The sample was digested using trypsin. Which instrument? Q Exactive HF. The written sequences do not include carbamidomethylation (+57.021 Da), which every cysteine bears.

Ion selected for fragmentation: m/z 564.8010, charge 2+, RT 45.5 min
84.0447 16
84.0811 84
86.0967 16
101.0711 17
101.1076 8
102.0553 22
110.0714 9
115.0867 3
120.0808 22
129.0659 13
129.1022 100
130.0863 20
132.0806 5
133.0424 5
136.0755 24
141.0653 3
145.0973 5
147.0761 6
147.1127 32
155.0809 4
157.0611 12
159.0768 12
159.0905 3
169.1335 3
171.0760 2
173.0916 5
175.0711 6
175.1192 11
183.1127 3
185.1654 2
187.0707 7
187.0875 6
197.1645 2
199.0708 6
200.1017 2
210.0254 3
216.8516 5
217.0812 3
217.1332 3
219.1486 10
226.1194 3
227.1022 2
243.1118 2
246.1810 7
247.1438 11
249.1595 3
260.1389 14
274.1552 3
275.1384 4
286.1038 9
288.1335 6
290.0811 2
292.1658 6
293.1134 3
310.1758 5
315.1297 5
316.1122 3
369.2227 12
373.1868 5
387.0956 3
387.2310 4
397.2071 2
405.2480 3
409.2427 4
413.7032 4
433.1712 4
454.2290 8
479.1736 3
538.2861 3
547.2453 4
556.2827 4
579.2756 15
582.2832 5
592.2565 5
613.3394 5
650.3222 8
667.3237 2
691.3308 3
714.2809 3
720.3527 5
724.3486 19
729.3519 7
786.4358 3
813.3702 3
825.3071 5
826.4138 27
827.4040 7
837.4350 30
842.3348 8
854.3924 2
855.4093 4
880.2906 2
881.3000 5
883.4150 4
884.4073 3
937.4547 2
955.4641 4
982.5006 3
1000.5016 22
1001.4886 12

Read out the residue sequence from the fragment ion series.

For the precursor at m/z 564.8010 in charge state 2+, the neutral mass is 1127.587 Da.

Take water plus a proton (19.018) as the start and read the y series from the C-terminus:
y1 147.1127: +128.0949 = K
y2 246.1810: +99.0683 = V
y3 409.2427: +163.0617 = Y
y4 538.2861: +129.0434 = E
y5 667.3237: +129.0376 = E
y6 724.3486: +57.0249 = G
y7 837.4350: +113.0864 = L/I
y8 1000.5016: +163.0666 = Y
The last y ion falls 128.09 short of MH+, which corresponds to K

b series, read from the N-terminus, starting from a proton (1.007):
b2 292.1658: +291.1585 = tentatively K + Y, order unknown
b3 405.2480: +113.0822 = L/I
b? 720.3527: +315.1047 = tentatively E + W, order unknown
b? 883.4150: +163.0623 = Y
b? 982.5006: +99.0856 = V
Between the last b ion and the whole peptide (MH+ - H2O): 128.08 = K

The matched peptide is KYLGEEYVK, calculated mass 1127.586 Da. The masses do not tell L from I, so that choice is not read from the ladders.

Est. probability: 99%
Peak labels: 147.1127 y1+; 246.1810 y2+; 409.2427 y3+; 538.2861 y4+; 667.3237 y5+; 724.3486 y6+; 837.4350 y7+; 1000.5016 y8+; 292.1658 b2+; 405.2480 b3+; 720.3527 b6+; 883.4150 b7+; 982.5006 b8+; 129.1022 y1-H2O+; 130.0863 y1-NH3+; 274.1552 b2-H2O+; 275.1384 b2-NH3+; 101.1076 a1+; 556.2827 prec-NH3++; 316.1122 int GEE; 479.1736 int GEEY; 84.0447 E-H2O immonium; 84.0811 K-NH3 immonium; 86.0967 L/I immonium; 102.0553 E immonium; 136.0755 Y immonium